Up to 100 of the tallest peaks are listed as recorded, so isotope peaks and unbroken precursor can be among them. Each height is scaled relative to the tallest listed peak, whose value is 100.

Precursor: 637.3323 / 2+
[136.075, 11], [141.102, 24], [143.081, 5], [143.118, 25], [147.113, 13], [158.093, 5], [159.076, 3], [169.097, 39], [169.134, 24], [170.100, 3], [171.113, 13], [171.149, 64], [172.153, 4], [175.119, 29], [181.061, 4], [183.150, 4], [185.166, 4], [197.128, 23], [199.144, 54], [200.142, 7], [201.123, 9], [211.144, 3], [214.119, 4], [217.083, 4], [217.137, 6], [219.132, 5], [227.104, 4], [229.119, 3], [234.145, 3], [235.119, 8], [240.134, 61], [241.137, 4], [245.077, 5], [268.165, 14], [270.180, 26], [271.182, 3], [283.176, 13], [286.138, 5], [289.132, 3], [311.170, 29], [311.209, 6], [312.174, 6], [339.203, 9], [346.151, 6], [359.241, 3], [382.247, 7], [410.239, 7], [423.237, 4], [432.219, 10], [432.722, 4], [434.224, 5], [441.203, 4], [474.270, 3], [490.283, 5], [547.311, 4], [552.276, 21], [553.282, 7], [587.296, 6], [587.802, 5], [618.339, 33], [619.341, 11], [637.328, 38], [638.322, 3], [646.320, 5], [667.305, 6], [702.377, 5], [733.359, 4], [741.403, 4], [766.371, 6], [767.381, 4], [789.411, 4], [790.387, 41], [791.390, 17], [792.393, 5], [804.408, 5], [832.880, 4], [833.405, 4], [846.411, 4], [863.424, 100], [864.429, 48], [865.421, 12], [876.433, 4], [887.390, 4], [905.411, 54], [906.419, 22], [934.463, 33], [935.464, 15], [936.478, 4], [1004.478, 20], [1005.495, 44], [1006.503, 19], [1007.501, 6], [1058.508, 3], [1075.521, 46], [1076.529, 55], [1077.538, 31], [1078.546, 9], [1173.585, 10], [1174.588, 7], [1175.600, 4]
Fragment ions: 158.09 y1-17, 171.15 a2, 172.15 a2 M+1, 175.12 y1, 199.14 b2, 270.18 b3, 271.18 b3 M+1, 286.14 int. AVD, 289.13 y2-17, 490.28 y4, 618.34 y6, 619.34 y6 M+1, 637.33 prec^2, 733.36 y7, 766.37 b9-18, 767.38 b9-18 M+1, 790.39 y8, 791.39 y8 M+1, 792.39 y8 M+2, 887.39 y9-18, 905.41 y9, 906.42 y9 M+1, 1004.48 y10, 1058.51 y11-17, 1075.52 y11
Top candidate: VVAVDGDGAALMR
Estimated probability: 99%
Modified residues: none
Formula: C53H92N16O18S
Theoretical neutral mass: 1272.6496 Da
Bond coverage: 8 of 12
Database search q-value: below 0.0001
Source protein: Phosphonopyruvate decarboxylase (ppd, Q1LMD8)
Organism: Cupriavidus metallidurans
Observed mass: 1272.650 Da
Apparently also in the isolation window: VPAAAPVDEFTR [z=2] - 197.13 b2, 268.17 b3, 339.20 b4, 410.24 b5, 423.24 y3, 552.28 y4, 667.31 y5, 863.42 y7, 934.46 y8, 1005.50 y9, 1076.53 y10, 1173.59 y11

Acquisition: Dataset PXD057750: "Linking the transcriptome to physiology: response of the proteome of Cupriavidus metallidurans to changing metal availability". Species of origin: Cupriavidus metallidurans CH34. Conditions of this sample: medium: Tris-buffered mineral salt medium with sodium gluconate. Digestion was done with trypsin. MS/MS on Orbitrap Exploris 480, fragmentation by HCD.